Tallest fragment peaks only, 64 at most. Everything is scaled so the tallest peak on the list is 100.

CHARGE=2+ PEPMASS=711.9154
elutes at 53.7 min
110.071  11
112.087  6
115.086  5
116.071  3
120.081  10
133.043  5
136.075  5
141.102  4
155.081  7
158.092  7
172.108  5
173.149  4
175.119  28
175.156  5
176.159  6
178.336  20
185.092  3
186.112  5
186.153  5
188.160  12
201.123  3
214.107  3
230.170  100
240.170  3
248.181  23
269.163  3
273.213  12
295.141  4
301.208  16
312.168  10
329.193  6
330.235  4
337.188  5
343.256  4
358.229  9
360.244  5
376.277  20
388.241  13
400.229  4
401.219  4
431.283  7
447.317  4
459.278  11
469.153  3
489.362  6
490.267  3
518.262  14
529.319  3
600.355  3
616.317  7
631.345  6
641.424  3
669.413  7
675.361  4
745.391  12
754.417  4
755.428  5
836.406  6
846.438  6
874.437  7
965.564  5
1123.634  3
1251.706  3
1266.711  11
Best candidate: (tmt)-ASAPLPGLSAPGR
Confidence: near certain, 99%
PTMs: a TMT 6/10/11-plex tag on the N-terminus | Elemental formula: C60[13C]4H108N17[15N]O18 | Theoretical neutral mass: 1421.8194 Da | Intensity explained: 43% | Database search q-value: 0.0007 | Protein: Heat shock protein beta-6 (HSPB6, O14558) | Residues: 15-27 | Organism: Homo sapiens | Order not shown by the fragments: P4-L5, P6-G7, L8-S9, P11-G12
Ion assignments: 175.12 y1 +R | 329.19 y3 +PG | 400.23 y4 +A | 600.36 y6 +LS | 754.42 y8 +PG | 301.21 b1 +(tmt)-A | 388.24 b2 +S | 459.28 b3 +A | 669.41 b5 +PL | 158.09 y1-NH3 | 312.17 y3-NH3 | 273.21 a1 | 360.24 a2 | 431.28 a3 | 112.09 imm. R-NH3 | 230.17 cleaved tag

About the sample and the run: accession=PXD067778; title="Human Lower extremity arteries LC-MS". Organism of origin: Homo sapiens. The sample: material: lower extremity artery. The protease used was trypsin. Instrument: TripleTOF 5600, HCD.